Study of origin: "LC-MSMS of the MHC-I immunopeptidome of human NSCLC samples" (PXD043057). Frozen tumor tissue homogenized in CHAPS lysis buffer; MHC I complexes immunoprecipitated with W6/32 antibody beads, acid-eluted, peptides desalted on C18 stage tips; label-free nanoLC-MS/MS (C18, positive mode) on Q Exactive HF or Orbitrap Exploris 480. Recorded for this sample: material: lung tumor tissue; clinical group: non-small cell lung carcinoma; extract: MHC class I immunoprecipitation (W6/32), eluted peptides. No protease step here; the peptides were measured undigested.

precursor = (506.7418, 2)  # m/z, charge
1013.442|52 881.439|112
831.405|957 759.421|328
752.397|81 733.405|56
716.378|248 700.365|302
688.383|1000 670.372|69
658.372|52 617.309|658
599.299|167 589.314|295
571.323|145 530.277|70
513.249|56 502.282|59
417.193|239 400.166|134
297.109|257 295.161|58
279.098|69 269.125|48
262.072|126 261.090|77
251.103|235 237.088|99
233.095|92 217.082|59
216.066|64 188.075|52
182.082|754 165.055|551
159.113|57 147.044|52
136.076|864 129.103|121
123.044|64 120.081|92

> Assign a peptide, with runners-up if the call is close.
1. MERLSVDY, probability 0.99

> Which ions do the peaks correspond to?
136.076 is Y immonium | 182.082 is y1 | 233.095 is a2 | 261.090 is b2 | 279.098 is y2-H2O | 297.109 is y2 | 400.166 is b3-NH3 | 417.193 is b3 | 502.282 is a4 | 513.249 is b4-NH3 | 530.277 is b4 | 589.314 is a5 | 599.299 is b5-H2O | 617.309 is b5 | 688.383 is a6 | 716.378 is b6 | 752.397 is y6 | 831.405 is b7 | 881.439 is y7

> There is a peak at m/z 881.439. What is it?
m/z 881.439 is due to y7, that is, the last 7 residues (ERLSVDY), charge 1+.